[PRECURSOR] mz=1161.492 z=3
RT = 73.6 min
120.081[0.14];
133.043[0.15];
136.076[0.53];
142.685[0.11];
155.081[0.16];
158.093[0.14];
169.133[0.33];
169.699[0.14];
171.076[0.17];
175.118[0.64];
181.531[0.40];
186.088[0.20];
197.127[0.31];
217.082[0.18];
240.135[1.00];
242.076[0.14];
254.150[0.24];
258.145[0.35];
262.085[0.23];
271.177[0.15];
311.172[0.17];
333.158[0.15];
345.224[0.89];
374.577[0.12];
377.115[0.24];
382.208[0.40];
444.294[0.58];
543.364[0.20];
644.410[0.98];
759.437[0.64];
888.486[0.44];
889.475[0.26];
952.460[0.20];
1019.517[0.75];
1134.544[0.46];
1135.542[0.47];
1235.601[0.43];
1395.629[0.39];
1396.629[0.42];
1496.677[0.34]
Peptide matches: {"GTVYPVGQFWEEGC[Carbamidomethyl]DTC[Carbamidomethyl]TC[Carbamidomethyl]TDMEDTVVGLR": "90%"}
Matched intensity: 87%
Bond coverage: 14 of 29
Protein match: von Willebrand factor (Vwf, Q8CIZ8)
Taxon: Mus musculus
Residues the ladder does not order: G1-V3, Y4-W10, E11-C17, G28-L29
Fragment ions: {"Imm-F": 120.081, "Imm-C(cam)": 133.043, "Imm-Y": 136.076, "y1-NH3": 158.093, "internal PV-CO": 169.133, "y1": 175.118, "internal GQ": 186.088, "internal PV": 197.127, "internal DT": 217.082, "b3-H2O": 240.135, "internal PVG": 254.150, "b3": 258.145, "internal TC[Carbamidomethyl]": 262.085, "y2-NH3": 271.177, "internal GQF": 333.158, "y3": 345.224, "internal C[Carbamidomethyl]DT": 377.115, "internal PVGQ": 382.208, "y4": 444.294, "y5": 543.364, "y6": 644.410, "y7": 759.437, "y8": 888.486, "y9": 1019.517, "y10": 1134.544, "b10": 1135.542, "y11": 1235.601, "y12": 1395.629, "y12 M+1": 1396.629, "y13": 1496.677}

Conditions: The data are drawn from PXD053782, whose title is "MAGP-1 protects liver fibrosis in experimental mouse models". The sample is from Mus musculus. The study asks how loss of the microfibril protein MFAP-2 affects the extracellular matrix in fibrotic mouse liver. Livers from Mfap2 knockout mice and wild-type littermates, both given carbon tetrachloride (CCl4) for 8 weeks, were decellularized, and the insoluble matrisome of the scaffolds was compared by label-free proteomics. Liver decellularized with NaCl then SDS and acetone wash; reduced, alkylated, PNGase F deglycosylated, digested with Lys-C and trypsin, C18 desalted; nanoLC on C18 column, Orbitrap Eclipse with FAIMS, label-free DDA with HCD. Sample details: material: liver extracellular matrix scaffold; genotype: wild type (Mfap2+/+ littermate); treatment: carbon tetrachloride (CCl4) injection; time: 8 weeks of CCl4; extract: decellularized insoluble matrix, in-solution digest. The protein sample was treated with trypsin for digestion. The experiment used HCD for fragmentation.